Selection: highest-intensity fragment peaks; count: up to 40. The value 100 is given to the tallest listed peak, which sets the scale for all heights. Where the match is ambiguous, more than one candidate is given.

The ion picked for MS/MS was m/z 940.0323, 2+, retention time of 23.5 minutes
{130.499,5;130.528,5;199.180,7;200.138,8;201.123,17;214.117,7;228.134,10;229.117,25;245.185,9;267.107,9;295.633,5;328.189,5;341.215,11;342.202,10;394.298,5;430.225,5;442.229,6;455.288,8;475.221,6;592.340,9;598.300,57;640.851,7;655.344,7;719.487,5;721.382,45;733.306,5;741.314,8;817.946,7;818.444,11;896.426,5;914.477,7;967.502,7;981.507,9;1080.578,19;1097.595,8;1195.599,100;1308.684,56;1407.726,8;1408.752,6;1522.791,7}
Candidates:
1. DLLLHEPYVDLVNLLL (0.99)
Mods: none; Chemical formula: C89H143N19O25; Calculated mass: 1878.0503 Da; Matched intensity: 81%; Backbone bonds with an ion: 12 of 15; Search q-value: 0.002; Source protein: Stanniocalcin-2 (STC2, O76061); Precursor neutral mass: 1878.050 Da; Termini: one end was not made by the enzyme; Residues the ladder does not order: D1-L2, N13-L14
Fragment assignments:
200.138  int. NL-CO
201.123  a2
214.117  int. VN
228.134  int. NL
229.117  b2
245.185  y2
267.107  int. HE
328.189  int. VDL
341.215  int. NLL
342.202  b3
442.229  int. DLVN
455.288  b4
475.221  int. PYVD
592.340  b5
598.300  b10^2
721.382  b6
817.946  b14^2
818.444  b7
981.507  b8
1080.578  b9
1195.599  b10
1308.684  b11
1407.726  b12

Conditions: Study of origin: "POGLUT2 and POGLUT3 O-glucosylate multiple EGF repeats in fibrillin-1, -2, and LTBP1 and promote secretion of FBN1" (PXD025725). The specimen is from Homo sapiens. Recorded for this sample: strain: HEK293T; material: recombinant protein purified from conditioned medium; genotype: wild type; protein: FBN1 N-terminal fragment. The proteins underwent trypsin digestion. Note that the data were acquired on Q Exactive with HCD fragmentation.